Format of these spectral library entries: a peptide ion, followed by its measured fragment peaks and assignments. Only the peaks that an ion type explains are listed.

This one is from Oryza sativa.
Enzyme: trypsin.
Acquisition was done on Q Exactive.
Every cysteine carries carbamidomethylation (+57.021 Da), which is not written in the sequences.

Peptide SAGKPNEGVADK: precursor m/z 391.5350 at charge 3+
x = 129.1025 | abundance = 100.0 | ion = y1-H2O
x = 130.0866 | abundance = 11.7 | ion = y1-NH3
x = 131.0818 | abundance = 80.6 | ion = a2
x = 147.1129 | abundance = 16.8 | ion = y1
x = 159.0767 | abundance = 20.8 | ion = b2
x = 244.1307 | abundance = 2.4 | ion = y2-H2O
x = 262.1396 | abundance = 7.9 | ion = y2
x = 333.1779 | abundance = 8.8 | ion = y3
x = 341.1456 | abundance = 5.3 | ion = internal-PNE
x = 398.1673 | abundance = 3.5 | ion = internal-PNEG
x = 406.6947 | abundance = 3.6 | ion = y8-NH3^2+
x = 415.2059 | abundance = 15.1 | ion = y8^2+
x = 469.2436 | abundance = 3.4 | ion = internal-KPNE
x = 489.2693 | abundance = 8.6 | ion = y5
x = 497.2339 | abundance = 3.7 | ion = internal-PNEGV
x = 507.7646 | abundance = 4.3 | ion = y10^2+
x = 508.2671 | abundance = 4.4 | ion = y10^2+ iso1
x = 618.3108 | abundance = 3.8 | ion = y6
x = 732.3565 | abundance = 4.0 | ion = y7
x = 812.3875 | abundance = 3.0 | ion = y8-NH3
x = 829.4052 | abundance = 25.4 | ion = y8
Match confidence: high, 99%